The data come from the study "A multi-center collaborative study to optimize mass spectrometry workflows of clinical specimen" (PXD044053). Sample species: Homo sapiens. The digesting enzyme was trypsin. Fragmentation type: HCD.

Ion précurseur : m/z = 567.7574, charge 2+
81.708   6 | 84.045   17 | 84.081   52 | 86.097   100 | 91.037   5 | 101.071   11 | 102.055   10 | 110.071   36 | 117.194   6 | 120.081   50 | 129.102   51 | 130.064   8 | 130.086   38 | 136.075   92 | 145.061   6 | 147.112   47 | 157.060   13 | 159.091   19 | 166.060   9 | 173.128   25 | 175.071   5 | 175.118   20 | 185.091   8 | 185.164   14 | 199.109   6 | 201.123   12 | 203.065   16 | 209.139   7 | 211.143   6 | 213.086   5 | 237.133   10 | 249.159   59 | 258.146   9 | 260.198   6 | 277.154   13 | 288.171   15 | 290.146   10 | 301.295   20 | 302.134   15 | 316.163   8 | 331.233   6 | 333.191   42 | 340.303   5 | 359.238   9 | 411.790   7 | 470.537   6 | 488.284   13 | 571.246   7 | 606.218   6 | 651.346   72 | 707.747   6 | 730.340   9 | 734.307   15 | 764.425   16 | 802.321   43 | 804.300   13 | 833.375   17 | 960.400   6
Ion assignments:
147.112: y1 +K
333.191: y2 +W
571.246: y4 +TD(na)
734.307: y5 +Y
833.375: y6 +V
203.065: b2 +SD
302.134: b3 +V
802.321: b7
129.102: y1-18
130.086: y1-17
316.163: y2-17
175.071: a2
84.081: immonium K-17
136.075: immonium Y
159.091: immonium W
Putative peptide: SDVVYTDWK with a sodium ion in place of a proton (+21.982 Da); the site is not settled
Match confidence: 90%
Species: Homo sapiens; Neutral mass: 1133.500 Da